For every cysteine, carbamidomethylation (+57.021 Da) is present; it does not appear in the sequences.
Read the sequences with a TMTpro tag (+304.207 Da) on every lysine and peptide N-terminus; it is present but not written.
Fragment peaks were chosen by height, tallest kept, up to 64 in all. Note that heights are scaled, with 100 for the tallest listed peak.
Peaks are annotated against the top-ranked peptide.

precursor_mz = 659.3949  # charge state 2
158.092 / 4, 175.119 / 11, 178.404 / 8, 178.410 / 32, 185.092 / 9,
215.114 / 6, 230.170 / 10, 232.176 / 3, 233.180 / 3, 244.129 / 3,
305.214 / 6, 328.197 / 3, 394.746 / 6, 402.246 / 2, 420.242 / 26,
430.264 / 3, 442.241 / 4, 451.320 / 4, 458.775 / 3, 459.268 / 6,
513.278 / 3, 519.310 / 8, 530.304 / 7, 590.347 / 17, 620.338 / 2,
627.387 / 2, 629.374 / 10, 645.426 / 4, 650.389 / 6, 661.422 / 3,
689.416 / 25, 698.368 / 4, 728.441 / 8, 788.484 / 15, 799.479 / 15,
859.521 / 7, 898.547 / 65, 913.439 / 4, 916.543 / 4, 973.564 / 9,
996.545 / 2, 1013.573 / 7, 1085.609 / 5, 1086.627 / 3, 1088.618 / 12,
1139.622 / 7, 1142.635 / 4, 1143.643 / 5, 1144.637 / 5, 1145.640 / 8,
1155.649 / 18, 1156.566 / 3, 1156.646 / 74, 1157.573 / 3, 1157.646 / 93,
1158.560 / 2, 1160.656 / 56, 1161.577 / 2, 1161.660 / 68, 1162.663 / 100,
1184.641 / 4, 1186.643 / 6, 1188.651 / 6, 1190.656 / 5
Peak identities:
* 158.092 = y1-NH3
* 175.119 = y1
* 215.114 = y2-NH3
* 305.214 = whole tag
* 328.197 = y3-NH3
* 402.246 = y4
* 420.242 = b1
* 442.241 = y5-NH3
* 459.268 = y5
* 513.278 = y6-NH3
* 519.310 = b2
* 530.304 = y6
* 590.347 = b3
* 629.374 = y7
* 650.389 = p-H2O 2+
* 661.422 = a4
* 689.416 = b4
* 728.441 = y8
* 788.484 = b5
* 799.479 = y9
* 859.521 = b6
* 898.547 = y10
* 916.543 = b7
* 973.564 = b8
Ranked matches: {"DVAVVAGGLGR": "99%"}
Modifications: only the fixed ones
Calculated mass: 1316.7737 Da
Mass error: +1.2 ppm
Matched intensity: 31%
Cleavages seen: 9 of 10
From protein: V-type proton ATPase subunit S1 (ATP6AP1, Q15904)
Position in protein: 232-242
Taxon: Homo sapiens
Order taken from the database: L9-G10

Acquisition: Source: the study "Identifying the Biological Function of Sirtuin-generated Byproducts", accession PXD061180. The origin of the sample is Homo sapiens. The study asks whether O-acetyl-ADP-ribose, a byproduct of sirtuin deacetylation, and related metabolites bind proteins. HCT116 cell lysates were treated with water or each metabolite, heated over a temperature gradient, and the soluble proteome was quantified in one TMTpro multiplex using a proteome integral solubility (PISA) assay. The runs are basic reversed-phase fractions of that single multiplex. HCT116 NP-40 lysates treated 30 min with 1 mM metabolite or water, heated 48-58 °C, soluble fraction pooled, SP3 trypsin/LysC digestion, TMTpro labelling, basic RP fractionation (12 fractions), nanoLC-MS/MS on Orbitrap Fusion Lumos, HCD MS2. Sample details: strain: HCT116; material: cell lysate; extract: soluble fraction after 48-58 °C heat gradient; multiplexed treatments: water control, O-acetyl-ADP-ribose, ADP-ribose, nicotinamide, NAD, AMP (1 mM each). Proteins were subjected to digestion with trypsin. Spectra were recorded on Orbitrap Fusion Lumos using HCD fragmentation.